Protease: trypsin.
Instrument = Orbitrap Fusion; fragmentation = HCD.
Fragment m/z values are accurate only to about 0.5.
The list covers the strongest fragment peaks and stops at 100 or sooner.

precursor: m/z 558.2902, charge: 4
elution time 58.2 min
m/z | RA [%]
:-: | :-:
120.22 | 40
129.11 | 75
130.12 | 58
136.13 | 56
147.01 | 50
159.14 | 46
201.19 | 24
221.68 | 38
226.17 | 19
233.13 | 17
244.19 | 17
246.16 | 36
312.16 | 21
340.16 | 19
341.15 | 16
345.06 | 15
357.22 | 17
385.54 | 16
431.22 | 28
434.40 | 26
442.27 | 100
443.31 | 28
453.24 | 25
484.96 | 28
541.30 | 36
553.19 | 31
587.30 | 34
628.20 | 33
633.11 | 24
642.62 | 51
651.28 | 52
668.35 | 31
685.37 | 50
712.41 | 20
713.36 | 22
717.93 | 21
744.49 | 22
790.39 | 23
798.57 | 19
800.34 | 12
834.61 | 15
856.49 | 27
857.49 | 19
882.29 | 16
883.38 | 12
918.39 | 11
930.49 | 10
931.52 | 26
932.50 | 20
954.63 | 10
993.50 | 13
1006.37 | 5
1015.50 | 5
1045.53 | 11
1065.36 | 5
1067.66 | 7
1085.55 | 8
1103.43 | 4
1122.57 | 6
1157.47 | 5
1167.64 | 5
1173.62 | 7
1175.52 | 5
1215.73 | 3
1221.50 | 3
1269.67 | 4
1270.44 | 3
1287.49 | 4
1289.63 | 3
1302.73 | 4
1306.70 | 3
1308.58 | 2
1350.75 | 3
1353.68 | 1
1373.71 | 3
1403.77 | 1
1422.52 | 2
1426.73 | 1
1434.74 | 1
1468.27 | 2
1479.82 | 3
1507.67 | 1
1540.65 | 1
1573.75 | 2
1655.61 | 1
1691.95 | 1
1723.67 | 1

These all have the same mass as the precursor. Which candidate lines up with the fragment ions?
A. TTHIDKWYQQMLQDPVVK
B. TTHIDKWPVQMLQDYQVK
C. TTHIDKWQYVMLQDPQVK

A, that is, TTHIDKWYQQMLQDPVVK. Matched b and y ions: 17 for A, 8 for B and 11 for C.

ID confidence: high
Labelled peaks:
y1-H2O 129.11
immonium Y 136.13
y1 147.01
immonium W 159.14
y4 2+ 221.68
y2 246.16
a3 312.16
b3 340.16
y4 442.27
y4 isotope 443.31
b4 453.24
b9 2+ 587.30
b10 2+ 651.28
y6-NH3 or a6 668.35
y6 685.37
y7 798.57
b7 882.29
b8 1045.53
y17 2+ 1065.36
y10-H2O 1167.64
b9 1173.62